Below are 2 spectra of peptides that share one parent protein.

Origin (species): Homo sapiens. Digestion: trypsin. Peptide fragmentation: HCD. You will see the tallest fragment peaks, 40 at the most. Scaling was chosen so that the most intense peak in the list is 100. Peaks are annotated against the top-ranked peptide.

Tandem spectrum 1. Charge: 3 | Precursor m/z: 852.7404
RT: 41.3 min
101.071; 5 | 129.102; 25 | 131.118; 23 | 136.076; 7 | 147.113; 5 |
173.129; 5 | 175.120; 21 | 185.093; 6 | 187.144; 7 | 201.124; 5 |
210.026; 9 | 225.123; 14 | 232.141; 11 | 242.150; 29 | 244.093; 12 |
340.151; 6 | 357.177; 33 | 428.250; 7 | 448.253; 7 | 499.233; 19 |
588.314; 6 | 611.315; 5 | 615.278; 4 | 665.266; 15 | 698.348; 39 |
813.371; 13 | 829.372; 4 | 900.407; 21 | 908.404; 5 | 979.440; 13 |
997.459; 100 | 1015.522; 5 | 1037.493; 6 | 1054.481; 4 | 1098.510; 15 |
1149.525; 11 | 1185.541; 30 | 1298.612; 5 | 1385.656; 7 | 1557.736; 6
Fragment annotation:
101.071: Imm-Q
136.076: Imm-Y
173.129: internal SI-CO
175.120: y1+
185.093: internal PS
201.124: internal SI
225.123: b2-NH3+
242.150: b2+
244.093: internal QD
340.151: b3-NH3+
357.177: b3+
448.253: y4+
499.233: y9++
611.315: y5+
698.348: y6+
813.371: y7+
900.407: y8+
979.440: y9-H2O+
997.459: y9+
1098.510: y10+
1149.525: y22-NH3++
1185.541: y11+
1298.612: y12+
1385.656: y13+
1557.736: y15+
Call: LQDVGNDEKATSISTPSDSYSSVR, confident, 99%

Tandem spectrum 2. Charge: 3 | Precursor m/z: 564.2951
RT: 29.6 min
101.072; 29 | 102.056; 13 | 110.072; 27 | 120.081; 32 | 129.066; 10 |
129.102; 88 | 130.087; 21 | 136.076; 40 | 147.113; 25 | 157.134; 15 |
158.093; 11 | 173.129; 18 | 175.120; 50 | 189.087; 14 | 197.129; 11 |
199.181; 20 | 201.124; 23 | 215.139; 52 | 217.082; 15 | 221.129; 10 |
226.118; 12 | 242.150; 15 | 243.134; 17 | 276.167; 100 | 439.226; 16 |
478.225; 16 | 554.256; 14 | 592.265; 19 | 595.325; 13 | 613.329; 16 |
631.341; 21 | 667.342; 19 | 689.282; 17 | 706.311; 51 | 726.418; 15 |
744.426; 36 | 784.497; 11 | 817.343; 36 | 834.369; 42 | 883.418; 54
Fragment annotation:
101.072: Imm-Q
158.093: y1-NH3+
173.129: internal LS-CO
175.120: y1+
189.087: internal DT-CO
197.129: internal TL-H2O
201.124: internal LS
215.139: internal TL
217.082: internal DT
226.118: b3-NH3+
242.150: internal IQ
276.167: y2+
478.225: y4+
592.265: y5+
613.329: b7-H2O+
631.341: b7+
689.282: y6-NH3+
706.311: y6+
726.418: b8-H2O+
744.426: b8+
817.343: y7-NH3+
834.369: y7+
Call: GKGTLSSIIQNNSDTR, confident, 98%

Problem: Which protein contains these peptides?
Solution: Centrosomal protein of 192 kDa (CEP192, Q8TEP8).